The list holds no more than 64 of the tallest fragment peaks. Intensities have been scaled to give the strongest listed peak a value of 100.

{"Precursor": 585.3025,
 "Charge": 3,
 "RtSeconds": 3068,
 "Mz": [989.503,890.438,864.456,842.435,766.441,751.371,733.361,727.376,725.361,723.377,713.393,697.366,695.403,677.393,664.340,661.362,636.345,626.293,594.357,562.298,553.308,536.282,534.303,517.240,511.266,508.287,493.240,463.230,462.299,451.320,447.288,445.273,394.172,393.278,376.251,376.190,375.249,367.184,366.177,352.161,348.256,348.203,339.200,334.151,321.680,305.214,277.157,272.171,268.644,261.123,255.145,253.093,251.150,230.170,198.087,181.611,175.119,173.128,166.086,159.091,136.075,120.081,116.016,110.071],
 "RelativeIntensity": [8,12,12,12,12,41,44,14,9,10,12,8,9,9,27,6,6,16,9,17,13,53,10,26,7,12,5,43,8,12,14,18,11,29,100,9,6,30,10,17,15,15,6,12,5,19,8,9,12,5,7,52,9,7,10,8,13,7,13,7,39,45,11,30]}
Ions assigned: y1 166.086, y4 517.240, y6 727.376, y7 890.438, b1 376.251, b2 536.282, b3 664.340, b4 751.371, b5 864.456, b4-H2O 733.361, a1 348.256, a2 508.287, a3 636.345, a4 723.377, LH internal 251.150, HD internal 253.093, YP internal 261.123, PLH internal 348.203, HDV internal 352.161, LHD internal 366.177, PLHD internal 463.230, YPLH internal 511.266, PLHDV internal 562.298, Imm-H 110.071, Imm-F 120.081, Imm-Y 136.075, cleaved tag 305.214
ID: (+304.21)-AC(+57.02)QSIYPLHDVF (confidence 99%)
PTMs: a TMTpro tag on the N-terminus and carbamidomethylation on C2; Calculated mass: 1752.8830 Da; Precursor mass error: +1.5 ppm; Backbone bonds with an ion: 8 of 11; Measured neutral mass: 1752.886 Da; Order not fixed by the main ion series: P7-L8, H9-V11

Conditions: Species sampled: Homo sapiens. Sample conditions: material: Merkel cell carcinoma cells. The proteins had been digested by trypsin. MS/MS on Orbitrap Eclipse, fragmentation by HCD.